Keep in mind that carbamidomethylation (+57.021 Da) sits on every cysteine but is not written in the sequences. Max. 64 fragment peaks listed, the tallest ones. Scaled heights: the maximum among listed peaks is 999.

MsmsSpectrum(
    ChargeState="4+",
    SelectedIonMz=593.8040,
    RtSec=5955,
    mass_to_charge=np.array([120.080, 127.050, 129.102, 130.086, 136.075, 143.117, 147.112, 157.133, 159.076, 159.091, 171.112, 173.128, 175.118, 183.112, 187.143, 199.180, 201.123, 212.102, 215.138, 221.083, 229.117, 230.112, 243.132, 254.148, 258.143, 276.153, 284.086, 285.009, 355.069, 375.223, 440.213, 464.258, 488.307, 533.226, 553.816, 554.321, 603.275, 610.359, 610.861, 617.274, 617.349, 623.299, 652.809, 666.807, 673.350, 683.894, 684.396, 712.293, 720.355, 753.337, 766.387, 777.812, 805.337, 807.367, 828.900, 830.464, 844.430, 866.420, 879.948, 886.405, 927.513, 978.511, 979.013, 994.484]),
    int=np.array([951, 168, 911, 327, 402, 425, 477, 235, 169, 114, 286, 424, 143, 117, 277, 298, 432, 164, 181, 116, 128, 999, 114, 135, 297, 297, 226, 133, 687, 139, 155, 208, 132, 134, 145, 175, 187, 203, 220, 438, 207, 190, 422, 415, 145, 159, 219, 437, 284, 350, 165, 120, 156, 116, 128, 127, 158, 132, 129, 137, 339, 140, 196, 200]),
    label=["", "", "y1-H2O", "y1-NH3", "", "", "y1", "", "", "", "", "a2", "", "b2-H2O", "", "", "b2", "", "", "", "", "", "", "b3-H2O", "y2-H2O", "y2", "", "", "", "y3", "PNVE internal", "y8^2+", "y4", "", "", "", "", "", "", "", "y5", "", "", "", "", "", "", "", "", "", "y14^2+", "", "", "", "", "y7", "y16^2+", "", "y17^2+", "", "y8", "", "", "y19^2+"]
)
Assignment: ISAINDAGVGEPAVIPNVEIVEK with a calcium ion in place of two protons (+37.947 Da); the site is not settled
Conf.: 0.90
Runners-up: -
Protein: Titin (Ttn, A2ASS6) | Location: 22537-22559 | Observed mass: 2371.187 Da

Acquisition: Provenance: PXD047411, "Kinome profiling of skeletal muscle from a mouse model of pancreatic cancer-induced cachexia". Origin (species): Mus musculus. Sample conditions: strain: C57BL/6J; material: quadriceps muscle; extract: multiplexed kinase inhibitor bead enrichment. Peptides were produced with trypsin as the protease. The mass spectrometer used was Q Exactive HF, with HCD as the fragmentation method.